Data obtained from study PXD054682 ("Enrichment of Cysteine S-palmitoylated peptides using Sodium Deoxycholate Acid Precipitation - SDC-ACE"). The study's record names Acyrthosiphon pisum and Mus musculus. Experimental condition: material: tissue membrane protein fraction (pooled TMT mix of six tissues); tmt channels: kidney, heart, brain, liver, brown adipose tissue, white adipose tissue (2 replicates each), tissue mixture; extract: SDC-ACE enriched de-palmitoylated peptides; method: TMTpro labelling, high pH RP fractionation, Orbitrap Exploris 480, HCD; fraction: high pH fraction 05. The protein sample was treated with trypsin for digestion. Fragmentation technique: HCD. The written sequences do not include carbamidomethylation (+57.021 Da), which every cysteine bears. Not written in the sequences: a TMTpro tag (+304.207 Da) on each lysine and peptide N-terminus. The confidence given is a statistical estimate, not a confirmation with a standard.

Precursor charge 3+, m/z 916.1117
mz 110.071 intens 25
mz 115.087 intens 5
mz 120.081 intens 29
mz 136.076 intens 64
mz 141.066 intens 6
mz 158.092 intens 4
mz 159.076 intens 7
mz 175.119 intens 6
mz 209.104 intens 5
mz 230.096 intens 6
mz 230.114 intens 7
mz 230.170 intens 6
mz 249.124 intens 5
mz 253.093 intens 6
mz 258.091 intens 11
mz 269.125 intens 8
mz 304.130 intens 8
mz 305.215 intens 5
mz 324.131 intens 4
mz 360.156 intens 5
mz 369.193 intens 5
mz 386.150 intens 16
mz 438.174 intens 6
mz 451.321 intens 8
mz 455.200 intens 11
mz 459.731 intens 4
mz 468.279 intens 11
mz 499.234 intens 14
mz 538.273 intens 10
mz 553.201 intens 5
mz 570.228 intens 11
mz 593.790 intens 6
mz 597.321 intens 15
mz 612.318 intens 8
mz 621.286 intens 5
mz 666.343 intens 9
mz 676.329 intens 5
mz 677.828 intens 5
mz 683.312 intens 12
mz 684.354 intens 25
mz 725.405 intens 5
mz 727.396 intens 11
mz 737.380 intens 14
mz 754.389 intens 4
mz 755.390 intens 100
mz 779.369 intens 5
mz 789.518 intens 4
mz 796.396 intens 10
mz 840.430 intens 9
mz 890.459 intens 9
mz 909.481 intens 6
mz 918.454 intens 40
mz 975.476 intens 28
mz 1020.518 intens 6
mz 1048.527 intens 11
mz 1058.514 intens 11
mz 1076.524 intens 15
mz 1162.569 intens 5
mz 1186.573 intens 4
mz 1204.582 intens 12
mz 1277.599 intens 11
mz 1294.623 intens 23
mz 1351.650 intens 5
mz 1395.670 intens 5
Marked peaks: Imm-H at 110.071, Imm-F at 120.081, Imm-Y at 136.076, internal-SA-H2O at 141.066, internal-SA at 159.076, internal-HA at 209.104, internal-PC-CO at 230.096, internal-TQ at 230.114, internal-FT at 249.124, internal-DH at 253.093, internal-PC at 258.091, whole tag at 305.215, internal-DHA at 324.131, internal-PCQ at 386.150, y_4-NH3 at 438.174, y_4 at 455.200, b_1 at 468.279, internal-PCQL at 499.234, y_5-NH3 at 553.201, y_5 at 570.228, b_2 at 597.321, internal-PCQLL at 612.318, b_3-H2O at 666.343, y_6 at 683.312, b_3 at 684.354, internal-PCQLLL at 725.405, a_4 at 727.396, b_4-H2O at 737.380, b_4 at 755.390, y_7-NH3 at 779.369, y_7 at 796.396, a_5 at 890.459, y_8 at 909.481, b_5 at 918.454, b_6 at 975.476, y_9-NH3 at 1020.518, a_7 at 1048.527, b_7-H2O at 1058.514, b_7 at 1076.524, b_8-H2O at 1186.573, b_8 at 1204.582, y_11-NH3 at 1277.599, y_11 at 1294.623, b_9 at 1351.650, y_12 at 1395.670
Proposed peptide: YESAYGTQFTPCQLLLDHANN
ID confidence: 99%
Other candidates: none close
Modified residues: only the fixed ones | Chemical formula: C115[13C]7H181N29[15N]2O39S | Bond coverage: 15 of 20 | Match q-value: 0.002 | Source protein: Trifunctional enzyme subunit alpha, mitochondrial (Hadha, Q8BMS1) | Protein's organism: Mus musculus | Neutral mass: 2745.313 Da | Termini: one end was not made by the enzyme | Residues the ladder does not order: P11-Q13, H18-N21